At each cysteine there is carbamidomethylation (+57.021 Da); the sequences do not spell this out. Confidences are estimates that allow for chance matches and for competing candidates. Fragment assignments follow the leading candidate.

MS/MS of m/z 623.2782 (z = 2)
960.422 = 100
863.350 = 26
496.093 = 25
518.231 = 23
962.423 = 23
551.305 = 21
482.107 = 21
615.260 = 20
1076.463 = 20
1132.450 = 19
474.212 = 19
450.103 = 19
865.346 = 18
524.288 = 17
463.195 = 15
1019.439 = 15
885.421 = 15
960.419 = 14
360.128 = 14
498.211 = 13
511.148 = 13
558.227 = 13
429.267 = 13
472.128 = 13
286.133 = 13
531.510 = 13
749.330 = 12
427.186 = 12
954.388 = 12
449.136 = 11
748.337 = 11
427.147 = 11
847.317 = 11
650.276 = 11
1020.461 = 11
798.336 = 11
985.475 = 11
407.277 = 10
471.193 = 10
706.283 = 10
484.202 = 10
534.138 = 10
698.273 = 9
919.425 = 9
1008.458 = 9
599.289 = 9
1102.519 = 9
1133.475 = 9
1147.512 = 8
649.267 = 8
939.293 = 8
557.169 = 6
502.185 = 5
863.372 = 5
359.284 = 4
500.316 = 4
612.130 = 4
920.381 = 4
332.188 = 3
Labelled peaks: b5 498.211, y4 518.231, y10-NH3^2 558.227, y5 649.267, y6 748.337, y7 863.372, y8 960.419, y10 1132.450
Possible identities:
1. IGDPDVMDNNR (confidence 90%)
Elemental formula: C49H80N16O20S; Mass error: -3.0 ppm; Cleavages seen: 6 of 10; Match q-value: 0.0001; Protein's organism: Caulobacter vibrioides

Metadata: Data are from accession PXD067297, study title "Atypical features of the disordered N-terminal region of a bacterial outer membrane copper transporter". This sample is of Caulobacter vibrioides NA1000 origin. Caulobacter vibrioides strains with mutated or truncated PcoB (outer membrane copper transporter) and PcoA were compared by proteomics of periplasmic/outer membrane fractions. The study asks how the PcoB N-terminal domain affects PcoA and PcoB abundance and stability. Recorded for this sample: strain: NA1000; medium: PYE. Enzymatic digestion was performed using trypsin. Instrument: timsTOF Pro.